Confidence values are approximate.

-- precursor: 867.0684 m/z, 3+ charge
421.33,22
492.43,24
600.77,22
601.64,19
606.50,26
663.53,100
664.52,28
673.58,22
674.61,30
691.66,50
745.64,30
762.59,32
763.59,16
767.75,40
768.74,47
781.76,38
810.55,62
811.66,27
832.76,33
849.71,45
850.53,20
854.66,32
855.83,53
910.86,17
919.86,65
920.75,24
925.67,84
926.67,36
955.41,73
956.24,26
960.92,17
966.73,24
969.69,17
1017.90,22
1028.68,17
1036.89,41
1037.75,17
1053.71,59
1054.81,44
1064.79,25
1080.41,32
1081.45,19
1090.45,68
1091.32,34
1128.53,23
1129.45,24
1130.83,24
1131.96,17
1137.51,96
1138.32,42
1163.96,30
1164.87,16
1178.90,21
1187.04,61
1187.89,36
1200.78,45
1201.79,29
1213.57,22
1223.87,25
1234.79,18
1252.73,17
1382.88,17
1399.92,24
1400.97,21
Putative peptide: NLVNSYASSQSTFFQDFGNAM[Oxidation]VR [confident, 99%]
Modifications: oxidation on M21 | Molecular formula: C113H167N31O38S | Monoisotopic mass: 2598.1809 Da | Precursor error: +0.9 ppm | Matched intensity: 56% | Backbone bonds with an ion: 17 of 22 | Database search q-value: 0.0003 | Measured neutral mass: 2598.183 Da
Peaks accounted for: {"663.53": "y6", "925.67": "y8", "955.41": "y17^2", "1090.45": "b20^2", "919.86": "y16^2", "810.55": "y7", "1053.71": "y9", "691.66": "b13-H2O^2 or b6", "768.74": "y13^2", "1200.78": "y10", "849.71": "b8", "1036.89": "y18^2", "926.67": "y8 iso1", "832.76": "y14^2", "762.59": "b7", "1080.41": "y19^2", "674.61": "y11^2", "1163.96": "b21^2", "1201.79": "y10 iso1", "664.52": "y6 iso1", "811.66": "y7 iso1", "606.50": "y5", "1064.79": "b10", "1399.92": "b13", "492.43": "y4", "421.33": "y3", "673.58": "b6-H2O", "1400.97": "b13 iso1", "850.53": "b8 iso1", "1252.73": "b12", "763.59": "b7 iso1"}

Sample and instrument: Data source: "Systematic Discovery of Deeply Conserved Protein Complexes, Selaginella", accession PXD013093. The sample was prepared from Selaginella moellendorffii. Recorded for this sample: run type: fraction series; material: green tissue; extract: native protein extract, size exclusion chromatography; fraction: SEC fraction 30. Proteins were digested with trypsin. The data come from Orbitrap Fusion Lumos. Fragment masses are of low resolution, good to about 0.5 m/z.